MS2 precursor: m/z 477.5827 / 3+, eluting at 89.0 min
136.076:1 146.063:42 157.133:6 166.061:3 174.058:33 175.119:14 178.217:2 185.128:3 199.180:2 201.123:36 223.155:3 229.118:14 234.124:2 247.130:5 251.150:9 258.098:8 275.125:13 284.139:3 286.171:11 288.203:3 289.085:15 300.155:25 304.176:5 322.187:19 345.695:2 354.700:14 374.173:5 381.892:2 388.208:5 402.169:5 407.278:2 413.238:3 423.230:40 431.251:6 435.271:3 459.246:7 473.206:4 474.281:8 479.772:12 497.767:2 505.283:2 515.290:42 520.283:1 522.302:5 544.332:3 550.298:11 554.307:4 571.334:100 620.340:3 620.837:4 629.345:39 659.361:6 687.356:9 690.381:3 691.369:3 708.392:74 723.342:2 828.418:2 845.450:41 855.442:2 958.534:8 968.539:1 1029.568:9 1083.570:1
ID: [Acetyl]-MDIAIHHPWIR
Est. probability: 99%
PTMs: acetylation on the N-terminus
Calculated mass: 1429.7289 Da
Precursor mass error: -1.8 ppm
Bond coverage: 10 of 10
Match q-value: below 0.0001
Protein: Alpha-crystallin B chain (CRYAB, P02511)
Position in protein: 1-11
Neutral mass: 1429.726 Da
Order not shown by the fragments: none
Peaks accounted for: 175.119 y1, 288.203 y2, 474.281 y3, 571.334 y4, 286.171 y4++, 708.392 y5, 354.700 y5++, 845.450 y6, 423.230 y6++, 958.534 y7, 479.772 y7++, 1029.568 y8, 515.290 y8++, 629.345 y10++, 174.058 b1, 289.085 b2, 402.169 b3, 473.206 b4, 723.342 b6, 554.307 y4-NH3, 691.369 y5-NH3, 828.418 y6-NH3, 620.340 y10-H2O++, 620.837 y10-NH3++, 146.063 a1, 374.173 a3, 157.133 int(IA-CO), 185.128 int(IA), 201.123 int(DI-CO), 223.155 int(IH-CO), 229.118 int(DI), 247.130 int(HH-CO), 251.150 int(IH), 275.125 int(HH), 284.139 int(PW), 300.155 int(DIA), 322.187 int(AIH), 388.208 int(IHH), 413.238 int(DIAI), 435.271 int(IAIH), 459.246 int(AIHH)

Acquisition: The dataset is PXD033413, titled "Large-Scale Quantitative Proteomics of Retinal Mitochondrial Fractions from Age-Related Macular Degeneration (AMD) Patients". Sample organism: Homo sapiens. Sample details: material: retinal pigment epithelium, organelle-enriched fraction; clinical group: early AMD (Minnesota Grading System stage 2). The proteins underwent trypsin digestion. Data acquired on Orbitrap Fusion Lumos.